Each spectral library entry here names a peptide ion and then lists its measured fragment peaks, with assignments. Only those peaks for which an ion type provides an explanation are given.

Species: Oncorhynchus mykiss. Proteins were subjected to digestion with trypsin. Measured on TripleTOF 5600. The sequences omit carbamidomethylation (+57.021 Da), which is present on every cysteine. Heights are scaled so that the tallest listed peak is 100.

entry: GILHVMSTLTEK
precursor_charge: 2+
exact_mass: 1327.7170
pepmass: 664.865
data:
  231.116: 17  # int. VM
  251.150: 20  # int. LH
  258.140: 17  # y2-H2O
  350.218: 12  # int. LHV
  368.174: 12  # int. HVM
  377.204: 20  # y3
  393.259: 27  # a4
  421.258: 37  # b4
  472.280: 16  # y4-H2O
  520.324: 54  # b5
  651.353: 29  # b6
  655.855: 16  # parent-H2O^2
  661.329: 20  # y6-NH3
  678.375: 16  # y6
  809.408: 100  # y7
  839.442: 16  # b8
  908.479: 96  # y8
  952.534: 25  # b9
  1045.544: 25  # y9
  1053.577: 12  # b10
Probability: 0.99

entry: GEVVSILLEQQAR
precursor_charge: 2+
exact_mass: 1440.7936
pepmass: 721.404
data:
  286.140: 22  # b3
  385.208: 6  # b4
  472.240: 8  # b5
  502.278: 29  # y4
  614.298: 4  # y5-NH3
  631.319: 43  # y5
  744.402: 54  # y6
  793.470: 4  # b8-H2O
  840.441: 3  # y7-NH3
  857.478: 77  # y7
  970.561: 21  # y8
  1039.589: 5  # y9-H2O
  1040.572: 2  # y9-NH3
  1057.606: 100  # y9
  1156.676: 24  # y10
Probability: 0.99

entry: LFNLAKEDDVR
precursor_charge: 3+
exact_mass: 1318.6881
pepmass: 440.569
data:
  274.188: 100  # y2
  375.196: 11  # b3
  530.282: 33  # y9^2
  603.808: 27  # y10^2
  633.294: 61  # y5
  761.368: 38  # y6
  832.410: 61  # y7
Probability: 0.99

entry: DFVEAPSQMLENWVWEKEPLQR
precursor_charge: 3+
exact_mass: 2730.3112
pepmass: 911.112
data:
  229.118: 26  # int. VE
  235.110: 100  # a2
  263.104: 100  # b2
  295.143: 20  # int. PSQ-H2O
  300.155: 12  # int. VEA
  313.152: 44  # int. PSQ
  344.156: 9  # b3-H2O
  362.172: 26  # b3
  444.191: 16  # int. PSQM
  491.206: 19  # b4
  496.285: 11  # y4-NH3
  513.315: 89  # y4
  557.279: 11  # int. PSQML
  562.256: 8  # b5
  642.357: 34  # y5
  770.450: 32  # y6
  899.495: 31  # y7
  1112.530: 9  # y18-NH3^2
  1121.055: 14  # y18^2
  1184.641: 49  # y9
  1370.725: 39  # y10
  1484.765: 36  # y11
Probability: 0.99

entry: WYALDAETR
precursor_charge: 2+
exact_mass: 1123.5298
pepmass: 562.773
data:
  276.169: 15  # y2
  322.154: 33  # a2
  405.215: 5  # y3
  421.187: 6  # b3
  476.248: 27  # y4
  554.260: 5  # parent-NH3^2
  591.269: 18  # y5
  704.360: 26  # y6
  775.396: 100  # y7
  938.459: 39  # y8
Probability: 0.99